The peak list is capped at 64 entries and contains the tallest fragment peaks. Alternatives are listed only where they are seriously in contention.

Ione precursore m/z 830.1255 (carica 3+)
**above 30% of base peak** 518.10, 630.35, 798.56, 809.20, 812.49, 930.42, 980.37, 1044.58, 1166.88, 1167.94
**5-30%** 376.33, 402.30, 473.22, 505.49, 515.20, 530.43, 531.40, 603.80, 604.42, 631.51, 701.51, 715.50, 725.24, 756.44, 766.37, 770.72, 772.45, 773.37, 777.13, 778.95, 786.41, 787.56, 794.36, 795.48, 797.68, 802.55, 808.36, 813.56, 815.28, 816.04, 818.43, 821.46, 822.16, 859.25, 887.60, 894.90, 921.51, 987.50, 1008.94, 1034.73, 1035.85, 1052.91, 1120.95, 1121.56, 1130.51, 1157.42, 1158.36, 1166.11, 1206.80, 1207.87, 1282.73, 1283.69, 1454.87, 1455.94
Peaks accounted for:
376.33,y1
402.30,b2
518.10,y5^2
530.43,y3
531.40,y3 13C
630.35,b4
631.51,b4 13C
701.51,b5
725.24,y9^2
772.45,b6
773.37,b6 13C
859.25,y12^2
887.60,y4
894.90,y13^2
930.42,y14^2
980.37,b15^2
987.50,y15^2
1008.94,b16^2
1034.73,y5
1035.85,y5 13C
1206.80,y7
1207.87,y7 13C
1282.73,b11
1454.87,b13
1455.94,b13 13C
First choice: (tmt)-GDLDAAGPNLEGDFK(tmt)GPK(tmt) 99%
Modified residues: a TMT 6/10/11-plex tag on the N-terminus, a TMT 6/10/11-plex tag on K15 and a TMT 6/10/11-plex tag on K18 | Monoisotopic mass: 2487.3578 Da | Explained intensity: 43% | Protein match: AHNAK nucleoprotein (Ahnak, E9Q616) | Taxon: Mus musculus | Observed mass: 2487.355 Da | Order not shown by the fragments: G1-D2, G7-N9, L10-E11, G12-D13

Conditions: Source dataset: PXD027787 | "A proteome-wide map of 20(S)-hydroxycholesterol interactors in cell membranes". The sample derives from Mus musculus. Enzyme used for proteolysis: trypsin. The fragments were produced by CID. The fragment scans are low resolution (about ±0.5 m/z).